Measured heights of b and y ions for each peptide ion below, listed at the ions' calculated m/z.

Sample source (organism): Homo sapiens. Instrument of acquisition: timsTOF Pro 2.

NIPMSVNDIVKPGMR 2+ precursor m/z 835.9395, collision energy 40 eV
228.134	442	b2
363.181	106	y3
460.234	999	y4
588.329	538	y5
642.328	355	b6
687.397	547	y6
800.481	403	y7
871.398	384	b8
915.508	106	y8
984.482	451	b9
1029.551	624	y9
1083.550	125	b10
1128.619	230	y10
1211.645	519	b11
1215.651	298	y11
1346.692	596	y12
1443.745	557	y13

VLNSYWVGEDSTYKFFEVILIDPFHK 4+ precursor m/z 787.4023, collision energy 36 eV
264.650	457	y4++
284.172	120	y2
327.203	795	b3
378.706	602	y6++
414.235	470	b4
435.248	349	y7++
491.790	806	y8++
528.293	999	y4
541.324	530	y9++
577.298	361	b5
643.320	951	y5
756.404	505	y6
763.377	132	b6
862.446	120	b7
869.488	313	y7
898.493	518	y14++
919.467	253	b8
949.017	602	y15++
982.572	518	y8
1033.481	289	b17++
1081.641	253	y9
1143.078	710	y19++
1192.612	277	y20++
1210.683	421	y10
1285.652	409	y21++
1357.751	132	y11
1367.184	301	y22++
1410.700	132	y23++
1504.820	120	y12

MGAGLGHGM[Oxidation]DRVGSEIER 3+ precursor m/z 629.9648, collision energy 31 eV
260.106	646	b3
417.246	705	y3
473.259	808	y8++
487.233	999	b6
530.773	602	y9++
624.292	294	b7
632.801	573	y11++
633.320	367	y5
671.803	147	b14++
701.331	162	y12++
729.841	162	y13++
789.410	397	y7
814.894	558	y15++
878.923	338	y17++
945.511	602	y8

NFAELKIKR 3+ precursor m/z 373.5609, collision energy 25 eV
272.700	186	y4++
303.214	330	y2
329.242	220	y5++
393.763	711	y6++
416.298	999	y3
429.282	618	y7++
544.393	635	y4
657.477	406	y5
703.377	220	b6
786.520	508	y6

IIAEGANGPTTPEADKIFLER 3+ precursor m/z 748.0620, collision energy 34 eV
227.175	97	b2
298.213	233	b3
304.162	116	y2
417.246	359	y3
427.255	524	b4
484.277	136	b5
496.282	427	y8++
555.314	369	b6
564.314	194	y4
609.330	757	y10++
659.854	223	y11++
669.357	466	b7
677.398	437	y5
710.378	271	y12++
726.378	417	b8
758.904	553	y13++
787.415	223	y14++
805.493	242	y6
844.436	262	y15++
879.955	892	y16++
908.465	601	y17++
972.987	107	y18++
991.557	398	y8
1008.505	999	y19++
1025.526	126	b11
1065.047	233	y20++
1217.652	378	y10
1318.700	301	y11

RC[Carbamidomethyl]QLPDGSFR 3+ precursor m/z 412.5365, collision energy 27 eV
339.664	999	y6++
409.219	126	y3
466.241	734	y4
581.268	329	y5
678.321	619	y6
791.405	797	y7

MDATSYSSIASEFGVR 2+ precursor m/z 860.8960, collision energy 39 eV
247.075	457	b2
318.112	578	b3
331.209	337	y3
419.159	457	b4
478.277	373	y4
506.192	66	b5
607.320	403	y5
669.255	162	b6
694.352	481	y6
756.287	259	b7
765.389	590	y7
843.319	313	b8
878.473	409	y8
956.403	60	b9
965.505	325	y9
1052.537	578	y10
1215.600	999	y11
1302.632	391	y12
1403.680	156	y13
1474.717	156	y14
1589.744	60	y15

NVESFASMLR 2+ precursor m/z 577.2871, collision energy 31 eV
214.119	281	b2
288.203	293	y2
343.161	270	b3
419.243	574	y3
506.276	178	y4
577.313	557	y5
648.299	241	b6
724.381	126	y6
811.413	999	y7
940.456	873	y8

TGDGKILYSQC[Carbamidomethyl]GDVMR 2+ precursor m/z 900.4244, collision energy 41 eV
331.125	614	b4
405.228	614	y3
459.220	328	b5
520.255	400	y4
572.304	999	b6
577.276	157	y5
685.388	742	b7
737.307	585	y6
848.451	143	b8
865.365	542	y7
935.483	842	b9
952.398	371	y8
1115.461	328	y9
1228.545	742	y10
1341.629	328	y11
1395.621	171	b13

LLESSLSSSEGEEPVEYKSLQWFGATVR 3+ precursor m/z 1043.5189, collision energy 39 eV
227.175	377	b2
356.218	999	b3
375.235	466	y3
443.250	266	b4
503.294	377	y5
530.282	733	b5
539.296	544	y9++
643.366	333	b6
646.859	555	y11++
650.362	522	y6
728.391	278	y12++
730.398	644	b7
792.912	533	y13++
817.430	111	b8
836.441	122	y7
890.973	877	y15++
955.494	122	y16++
964.500	389	y8
982.970	533	b18++
1026.486	377	b19++
1048.526	278	y18++
1083.028	411	b20++
1090.526	111	b11
1113.047	500	y19++
1147.058	222	b21++
1156.563	533	y20++
1164.616	611	y10
1200.079	666	y21++
1219.569	244	b12
1243.595	977	y22++
1300.137	455	y23++
1313.632	255	b23++
1343.653	699	y24++
1348.611	266	b13
1387.169	355	y25++
1451.691	278	y26++

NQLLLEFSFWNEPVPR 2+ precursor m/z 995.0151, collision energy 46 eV
243.109	645	b2
272.172	722	y2
356.193	999	b3
468.293	353	y4
469.277	876	b4
582.361	169	b5
597.336	353	y5
711.378	907	y6
711.404	169	b6
897.458	907	y7
1131.558	815	y9
1278.627	353	y10
1278.652	215	b10
1407.669	645	y11
1520.753	645	y12
1521.737	307	b12
1633.837	169	y13

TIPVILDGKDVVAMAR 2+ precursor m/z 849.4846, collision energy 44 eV
246.156	999	y2
312.192	469	b3
377.197	591	y3
411.260	122	b4
448.234	428	y4
524.344	938	b5
547.302	438	y5
637.428	245	b6
646.370	245	y6
752.455	387	b7
761.397	255	y7
809.477	235	b8
889.492	377	y8
946.514	907	y9
1061.541	459	y10
1151.667	367	b11
1174.625	703	y11
1287.709	377	y12
1386.777	112	y13
1483.830	764	y14
1523.850	102	b15